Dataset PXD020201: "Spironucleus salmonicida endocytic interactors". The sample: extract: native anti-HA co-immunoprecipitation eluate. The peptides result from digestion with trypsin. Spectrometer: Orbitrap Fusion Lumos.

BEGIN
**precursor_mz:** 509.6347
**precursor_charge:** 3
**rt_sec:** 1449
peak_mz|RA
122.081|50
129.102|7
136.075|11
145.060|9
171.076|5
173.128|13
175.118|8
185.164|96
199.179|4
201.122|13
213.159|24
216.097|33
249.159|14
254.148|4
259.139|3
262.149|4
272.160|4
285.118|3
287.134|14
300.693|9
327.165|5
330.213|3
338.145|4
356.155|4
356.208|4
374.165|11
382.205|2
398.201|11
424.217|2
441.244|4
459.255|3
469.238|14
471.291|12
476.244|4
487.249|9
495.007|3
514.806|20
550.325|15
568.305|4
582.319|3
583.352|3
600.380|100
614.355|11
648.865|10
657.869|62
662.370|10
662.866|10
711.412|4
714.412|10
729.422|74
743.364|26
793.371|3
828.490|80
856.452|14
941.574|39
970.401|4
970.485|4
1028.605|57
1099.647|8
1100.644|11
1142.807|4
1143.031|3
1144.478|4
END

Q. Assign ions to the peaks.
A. 175.118 [y1 +R] | 262.149 [y2 +S] | 600.380 [y5 +PIK] | 300.693 [y5++] | 729.422 [y6 +E] | 828.490 [y7 +V] | 941.574 [y8 +L] | 471.291 [y8++] | 1028.605 [y9 +S] | 514.806 [y9++] | 1099.647 [y10 +A] | 550.325 [y10++] | 614.355 [y12++ +GA] | 657.869 [y13++ +S] | 714.412 [y14++ +I] | 213.159 [b2 +VI] | 583.352 [y5-NH3] | 711.412 [y6-H2O] | 356.208 [y6-H2O++] | 648.865 [y13-H2O++] | 568.305 [b7-H2O] | 185.164 [a2] | 145.060 [int(SG)] | 173.128 [int(IS-CO)] | 201.122 [int(IS)] | 216.097 [int(SGA)] | 254.148 [int(ASL-H2O)] | 272.160 [int(ASL)] | 287.134 [int(SGAA)] | 1100.644 [y10 13C]

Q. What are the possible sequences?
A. VISGAASLVEPIKSR - secure

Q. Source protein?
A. TPR-like repeat-containing protein (SS50377_22785, A0A9P8LV46), residues 18 to 32; number of other genes with the same peptide: 1.